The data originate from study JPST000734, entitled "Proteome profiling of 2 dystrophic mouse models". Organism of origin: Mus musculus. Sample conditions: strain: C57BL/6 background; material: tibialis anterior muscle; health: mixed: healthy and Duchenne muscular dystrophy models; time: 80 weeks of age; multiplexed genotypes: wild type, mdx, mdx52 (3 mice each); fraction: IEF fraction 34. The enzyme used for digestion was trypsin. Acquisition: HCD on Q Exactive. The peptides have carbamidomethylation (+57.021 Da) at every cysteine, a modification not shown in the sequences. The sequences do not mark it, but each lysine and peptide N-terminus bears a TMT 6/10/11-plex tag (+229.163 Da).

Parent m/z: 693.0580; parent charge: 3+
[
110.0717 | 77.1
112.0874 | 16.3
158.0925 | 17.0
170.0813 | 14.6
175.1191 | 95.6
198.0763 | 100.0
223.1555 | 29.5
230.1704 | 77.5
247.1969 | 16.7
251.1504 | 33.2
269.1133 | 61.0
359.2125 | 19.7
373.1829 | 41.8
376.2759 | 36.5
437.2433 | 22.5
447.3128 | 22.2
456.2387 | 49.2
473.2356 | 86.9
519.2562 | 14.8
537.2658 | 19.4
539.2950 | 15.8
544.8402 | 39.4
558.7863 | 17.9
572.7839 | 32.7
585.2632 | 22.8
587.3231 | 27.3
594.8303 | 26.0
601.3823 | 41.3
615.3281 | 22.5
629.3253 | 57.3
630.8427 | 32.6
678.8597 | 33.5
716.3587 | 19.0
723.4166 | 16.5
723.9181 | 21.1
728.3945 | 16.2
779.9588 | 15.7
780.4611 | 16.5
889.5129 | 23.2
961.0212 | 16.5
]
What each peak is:
112.0874 imm. R-NH3
158.0925 y1-NH3
175.1191 y1
230.1704 intact tag
359.2125 b1
587.3231 b3
594.8303 b6^2
716.3587 b4
889.5129 y8
Likeliest peptide: Q(+0.98)LDEKDSLVSQLSR, probability 65%